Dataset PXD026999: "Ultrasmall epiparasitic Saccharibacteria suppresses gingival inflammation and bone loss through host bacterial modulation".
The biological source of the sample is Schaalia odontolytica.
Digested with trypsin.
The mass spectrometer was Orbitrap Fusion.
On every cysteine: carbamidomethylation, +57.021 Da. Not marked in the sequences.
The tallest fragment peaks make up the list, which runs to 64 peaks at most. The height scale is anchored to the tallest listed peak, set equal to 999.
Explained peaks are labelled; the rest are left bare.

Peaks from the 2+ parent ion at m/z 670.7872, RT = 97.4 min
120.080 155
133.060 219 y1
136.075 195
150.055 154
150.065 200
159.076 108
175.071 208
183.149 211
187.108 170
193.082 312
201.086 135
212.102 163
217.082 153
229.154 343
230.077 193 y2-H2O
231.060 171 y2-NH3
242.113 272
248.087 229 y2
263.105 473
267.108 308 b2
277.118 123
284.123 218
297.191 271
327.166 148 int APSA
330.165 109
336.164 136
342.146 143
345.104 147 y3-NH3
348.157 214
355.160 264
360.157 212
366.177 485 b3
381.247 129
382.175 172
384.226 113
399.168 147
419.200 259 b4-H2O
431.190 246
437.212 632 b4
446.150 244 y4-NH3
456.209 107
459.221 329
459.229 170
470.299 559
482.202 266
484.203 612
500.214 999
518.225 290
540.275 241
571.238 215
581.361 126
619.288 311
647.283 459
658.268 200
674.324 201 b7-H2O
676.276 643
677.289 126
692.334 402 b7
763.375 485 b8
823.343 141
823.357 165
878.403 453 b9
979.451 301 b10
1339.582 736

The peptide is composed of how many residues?
Number of residues: 13.

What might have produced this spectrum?
* EHVAPSAADTNDN	99%

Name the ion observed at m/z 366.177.
m/z 366.177 represents b3, namely the first 3 residues (EHV), charge 1+.

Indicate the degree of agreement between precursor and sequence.
The calculated value is m/z 670.7893, and the resulting error is -3.1 ppm.

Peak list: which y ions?
y1 and y2.